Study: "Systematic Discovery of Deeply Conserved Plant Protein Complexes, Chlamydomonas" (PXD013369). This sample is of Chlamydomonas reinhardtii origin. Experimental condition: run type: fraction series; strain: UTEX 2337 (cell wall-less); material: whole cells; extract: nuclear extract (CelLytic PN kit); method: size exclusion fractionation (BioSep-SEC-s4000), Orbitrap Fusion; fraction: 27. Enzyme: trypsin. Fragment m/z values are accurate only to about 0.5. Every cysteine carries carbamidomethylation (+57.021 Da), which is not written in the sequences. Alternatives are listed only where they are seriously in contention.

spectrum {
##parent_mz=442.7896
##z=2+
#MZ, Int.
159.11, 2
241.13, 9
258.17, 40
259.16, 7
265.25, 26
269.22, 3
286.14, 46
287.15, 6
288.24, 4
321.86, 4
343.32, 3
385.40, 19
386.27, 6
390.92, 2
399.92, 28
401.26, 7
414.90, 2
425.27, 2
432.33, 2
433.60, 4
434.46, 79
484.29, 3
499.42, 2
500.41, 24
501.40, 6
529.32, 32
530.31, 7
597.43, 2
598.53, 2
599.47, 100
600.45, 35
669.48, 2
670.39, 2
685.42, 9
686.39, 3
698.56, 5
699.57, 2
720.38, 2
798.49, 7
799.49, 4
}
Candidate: WVVVLLR, probability 99%
PTMs: none
Monoisotopic mass: 883.5644 Da
Error: +0.3 ppm
Intensity explained: 54%
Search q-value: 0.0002
Source protein: VLRF1 domain-containing protein (CHLRE_07g325715v5, A0A2K3DJD0)
Residues: 231-237
Observed mass: 883.565 Da
Peak identities: 599.47 -> y5, 286.14 -> b2, 258.17 -> a2, 600.45 -> y5 isotope, 500.41 -> y4, 385.40 -> b3, 401.26 -> y3, 501.40 -> y4 isotope, 386.27 -> b3 isotope, 698.56 -> y6, 288.24 -> y2, 484.29 -> b4, 597.43 -> b5, 699.57 -> y6 isotope